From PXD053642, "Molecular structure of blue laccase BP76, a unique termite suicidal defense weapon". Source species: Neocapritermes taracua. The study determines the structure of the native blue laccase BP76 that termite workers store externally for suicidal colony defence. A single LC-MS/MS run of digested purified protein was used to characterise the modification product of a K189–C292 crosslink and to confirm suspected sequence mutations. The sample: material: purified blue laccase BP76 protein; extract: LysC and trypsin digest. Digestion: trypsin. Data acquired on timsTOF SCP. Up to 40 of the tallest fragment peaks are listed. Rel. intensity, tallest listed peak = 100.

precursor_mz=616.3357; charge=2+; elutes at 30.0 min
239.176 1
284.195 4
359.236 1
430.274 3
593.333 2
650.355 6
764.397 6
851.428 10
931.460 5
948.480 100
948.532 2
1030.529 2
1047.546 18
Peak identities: y3 +AIR = 359.236, y4 +A = 430.274, y5 +Y = 593.333, y6 +G = 650.355, y7 +N = 764.397, y8 +S = 851.428, y9 +P = 948.480, y10 +V = 1047.546, b3 +IAV = 284.195, y9-NH3 = 931.460, y10-NH3 = 1030.529
Assignment: IAVPSNGYAAIR, probability 0.99
Modifications: none; Calculated monoisotopic mass: 1230.6721 Da; Error: -12.4 ppm; Explained intensity: 98%; Cleavages seen: 8 of 11; Specificity: one end was not made by the enzyme; Residues whose order the peaks leave open: I1-A2, A10-R12